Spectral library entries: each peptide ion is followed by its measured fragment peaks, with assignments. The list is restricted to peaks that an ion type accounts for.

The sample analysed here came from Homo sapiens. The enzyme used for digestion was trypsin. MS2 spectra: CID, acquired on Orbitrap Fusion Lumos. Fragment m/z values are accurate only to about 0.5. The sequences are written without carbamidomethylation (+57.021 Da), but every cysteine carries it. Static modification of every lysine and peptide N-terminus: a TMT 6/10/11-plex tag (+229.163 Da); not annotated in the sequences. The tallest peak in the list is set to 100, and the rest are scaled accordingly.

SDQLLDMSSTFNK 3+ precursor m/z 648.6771
> 490.36/100 (y2+)
> 560.58/78 (b8++)
> 517.13/56 (b7++)
> 376.32/38 (y1+)
> 491.36/29 (y2+ isotope)
> 901.57/21 (b6+)
> 620.38/14 (y3-NH3+)
> 738.43/14 (y4+)
> 377.31/10 (y1+ isotope)
> 473.37/8 (y2-NH3+)
> 673.40/8 (b4+)
> 1032.55/8 (b7+)
> 825.50/7 (y5+)
> 1119.53/7 (b8+)
> 912.53/6 (y6+)
Confidence in the match: very strong, 99%

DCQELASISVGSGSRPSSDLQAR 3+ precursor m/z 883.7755
> 1082.41/100 (b19++)
> 487.38/32 (y4+)
> 1153.45/28 (y22++)
> 873.53/13 (y8+)
> 852.91/13 (y17++)
> 1033.49/12 (b7+)
> 762.20/12 (b4+)
> 1064.35/9 (y21-H2O++)
> 946.46/7 (b6+)
> 488.50/6 (y4+ isotope)
> 1034.48/6 (b7+ isotope)
> 947.40/5 (b6+ isotope)
> 1202.67/5 (b21++)
> 1315.56/4 (b10-NH3+)
> 1138.57/4 (b20++)
> 1216.53/3 (b9-NH3+)
Confidence in the match: very strong, 99%